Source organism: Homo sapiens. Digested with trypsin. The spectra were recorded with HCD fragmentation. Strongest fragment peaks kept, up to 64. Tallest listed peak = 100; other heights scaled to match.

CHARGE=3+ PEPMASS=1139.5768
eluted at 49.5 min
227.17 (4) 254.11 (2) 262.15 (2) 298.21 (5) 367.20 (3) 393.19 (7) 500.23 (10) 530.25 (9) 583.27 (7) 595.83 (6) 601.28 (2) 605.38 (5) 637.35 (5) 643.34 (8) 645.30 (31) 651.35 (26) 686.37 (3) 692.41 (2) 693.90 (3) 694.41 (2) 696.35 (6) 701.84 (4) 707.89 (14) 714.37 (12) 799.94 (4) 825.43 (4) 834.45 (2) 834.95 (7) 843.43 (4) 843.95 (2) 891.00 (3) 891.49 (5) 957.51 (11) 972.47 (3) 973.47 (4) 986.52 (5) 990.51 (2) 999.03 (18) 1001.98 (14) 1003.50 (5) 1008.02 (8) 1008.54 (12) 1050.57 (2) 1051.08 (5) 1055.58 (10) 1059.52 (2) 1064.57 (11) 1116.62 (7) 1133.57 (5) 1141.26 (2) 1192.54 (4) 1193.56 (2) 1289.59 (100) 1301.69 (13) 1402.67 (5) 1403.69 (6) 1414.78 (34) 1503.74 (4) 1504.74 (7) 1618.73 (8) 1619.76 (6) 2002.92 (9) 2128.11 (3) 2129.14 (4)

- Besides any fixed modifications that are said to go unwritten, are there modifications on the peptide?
  None.

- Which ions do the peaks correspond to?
  227.17 = b(2) | 262.15 = y(2) | 298.21 = b(3) | 393.19 = y(3) | 500.23 = int. PSSLD | 530.25 = y(4) | 601.28 = int. PSSLDT | 605.38 = b(6) | 643.34 = y(5) | 645.30 = y(11)^2+ | 651.35 = b(13)^2+ | 692.41 = b(7) | 696.35 = y(6)-H2O | 701.84 = y(12)^2+ | 707.89 = b(14)^2+ | 714.37 = y(6) | 799.94 = b(16)^2+ | 834.45 = b(17)-H2O^2+ | 834.95 = b(17)-NH3^2+ | 891.00 = b(18)-H2O^2+ | 891.49 = b(18)-NH3^2+ | 957.51 = b(19)^2+ | 972.47 = y(8) | 999.03 = b(20)-H2O^2+ | 1001.98 = y(18)^2+ | 1008.02 = b(20)^2+ | 1055.58 = b(21)-H2O^2+ | 1064.57 = b(21)^2+ | 1116.62 = b(11) | 1133.57 = prec-H2O^3+ | 1192.54 = y(10) | 1289.59 = y(11) | 1301.69 = b(13) | 1402.67 = y(12) | 1403.69 = y(12) iso1 | 1414.78 = b(14) | 1503.74 = y(13) | 1504.74 = y(13) iso1 | 1618.73 = y(14) | 2002.92 = y(18) | 2128.11 = b(21)

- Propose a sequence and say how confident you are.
  * ILAVAHSHSSLGQLPSSLDTLPGYEEALHMSR - 0.99

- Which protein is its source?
  Transmembrane protein 52B (TMEM52B, Q4KMG9), residues 115 to 146.

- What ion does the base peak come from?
  Ion y(11) is the peak at m/z 1289.59: the last 11 residues (PGYEEALHMSR), charge 1+.